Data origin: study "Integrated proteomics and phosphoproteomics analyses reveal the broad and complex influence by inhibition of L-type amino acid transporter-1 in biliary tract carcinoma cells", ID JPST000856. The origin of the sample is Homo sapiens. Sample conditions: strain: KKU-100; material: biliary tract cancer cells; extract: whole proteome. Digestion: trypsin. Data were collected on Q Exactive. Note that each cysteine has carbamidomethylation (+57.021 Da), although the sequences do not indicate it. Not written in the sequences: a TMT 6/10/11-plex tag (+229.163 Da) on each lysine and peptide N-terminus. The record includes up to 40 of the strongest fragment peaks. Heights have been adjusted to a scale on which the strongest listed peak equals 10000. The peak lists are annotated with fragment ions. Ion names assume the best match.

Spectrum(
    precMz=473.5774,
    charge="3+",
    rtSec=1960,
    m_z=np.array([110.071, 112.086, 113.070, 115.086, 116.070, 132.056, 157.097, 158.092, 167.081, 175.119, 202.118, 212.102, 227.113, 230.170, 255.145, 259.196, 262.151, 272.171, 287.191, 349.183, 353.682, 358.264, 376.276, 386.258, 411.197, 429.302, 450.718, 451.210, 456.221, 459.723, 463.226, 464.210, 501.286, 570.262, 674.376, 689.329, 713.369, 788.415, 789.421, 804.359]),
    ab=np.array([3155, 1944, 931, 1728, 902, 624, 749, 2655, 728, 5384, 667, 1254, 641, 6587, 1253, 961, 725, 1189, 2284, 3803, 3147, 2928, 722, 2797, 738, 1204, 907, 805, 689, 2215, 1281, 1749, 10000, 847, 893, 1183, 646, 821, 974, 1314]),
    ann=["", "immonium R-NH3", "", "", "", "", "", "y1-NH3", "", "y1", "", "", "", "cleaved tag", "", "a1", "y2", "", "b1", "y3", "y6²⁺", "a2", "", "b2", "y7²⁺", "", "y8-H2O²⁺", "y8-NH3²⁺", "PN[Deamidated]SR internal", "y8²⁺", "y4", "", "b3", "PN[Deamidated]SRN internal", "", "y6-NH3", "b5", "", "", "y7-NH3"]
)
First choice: GVDPN[Deamidated]SRNSSR
Match probability: 95%
Molecular formula: C53[13C]4H96N19[15N]O22
Calculated monoisotopic mass: 1417.7113 Da
Matched intensity: 73%
Protein match: Jupiter microtubule associated homolog 1 (JPT1, Q9UK76)
Protein positions: 9-19
Species: Homo sapiens
Observed mass: 1417.710 Da
Stretches of unproven order: S6-R7